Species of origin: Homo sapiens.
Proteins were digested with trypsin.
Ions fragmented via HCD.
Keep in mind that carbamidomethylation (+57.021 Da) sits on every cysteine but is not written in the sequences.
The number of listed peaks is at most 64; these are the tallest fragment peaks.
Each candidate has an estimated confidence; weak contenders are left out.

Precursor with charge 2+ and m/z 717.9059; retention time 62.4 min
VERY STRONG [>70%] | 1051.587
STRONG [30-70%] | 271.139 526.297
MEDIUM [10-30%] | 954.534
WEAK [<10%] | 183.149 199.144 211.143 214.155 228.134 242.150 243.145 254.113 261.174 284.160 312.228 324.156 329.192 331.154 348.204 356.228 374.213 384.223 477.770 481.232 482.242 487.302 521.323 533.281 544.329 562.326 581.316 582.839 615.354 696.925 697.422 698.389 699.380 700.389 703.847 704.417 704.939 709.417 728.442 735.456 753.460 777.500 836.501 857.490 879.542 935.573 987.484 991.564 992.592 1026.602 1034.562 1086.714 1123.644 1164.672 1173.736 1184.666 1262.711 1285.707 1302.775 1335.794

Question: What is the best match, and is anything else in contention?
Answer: [Carbamyl]-VQLPPEIQLAQR (99%)

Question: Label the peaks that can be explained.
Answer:
ion	m/z
int(LP-CO)	183.149
int(LP)	211.143
int(QL-CO)	214.155
int(QL)	242.150
a2	243.145
b2-NH3	254.113
b2	271.139
int(PPE)	324.156
a3	356.228
y3	374.213
b3	384.223
y8++	477.770
y4	487.302
y9++	526.297
y10++	582.839
y5	615.354
y6	728.442
y7	857.490
y8	954.534
y9-NH3	1034.562
y9	1051.587
y10	1164.672